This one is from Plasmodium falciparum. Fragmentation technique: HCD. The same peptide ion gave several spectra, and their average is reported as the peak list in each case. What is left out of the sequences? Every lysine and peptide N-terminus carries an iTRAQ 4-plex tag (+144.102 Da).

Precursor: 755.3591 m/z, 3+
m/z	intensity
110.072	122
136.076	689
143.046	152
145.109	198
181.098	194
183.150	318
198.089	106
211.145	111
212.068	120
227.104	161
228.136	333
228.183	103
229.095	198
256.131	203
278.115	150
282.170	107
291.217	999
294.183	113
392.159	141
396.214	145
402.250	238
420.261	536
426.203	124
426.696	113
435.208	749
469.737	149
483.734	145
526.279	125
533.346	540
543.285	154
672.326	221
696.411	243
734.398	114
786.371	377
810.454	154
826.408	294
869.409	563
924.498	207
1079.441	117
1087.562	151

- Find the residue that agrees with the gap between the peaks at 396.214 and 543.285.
  Gap: 147.071 | Match: phenylalanine (F) | Residue mass: 147.068

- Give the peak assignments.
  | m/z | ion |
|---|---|
| 291.217 | y1 +K |
| 420.261 | y2 +E |
| 533.346 | y3 +L |
| 696.411 | y4 +Y |
| 810.454 | y5 +N |
| 924.498 | y6 +N |
| 1087.562 | y7 +Y |
| 282.170 | b1 +H |
| 396.214 | b2 +N |
| 543.285 | b3 +F |
| 672.326 | b4 +E |
| 786.371 | b5 +N |
| 402.250 | y2-18 |
| 869.409 | b6-98 |
| 435.208 | b6-98^2 |
| 483.734 | b7-98^2 |
| 183.150 | internal-PL-28 |
| 211.145 | internal-PL |
| 229.095 | internal-NN |
| 278.115 | internal-YN |
| 392.159 | internal-T(ph)PL |
| 110.072 | immonium H |
| 136.076 | immonium Y |
| 145.109 | whole tag |

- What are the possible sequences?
  HNFENT(ph)PLYNNYLEK, probability 0.99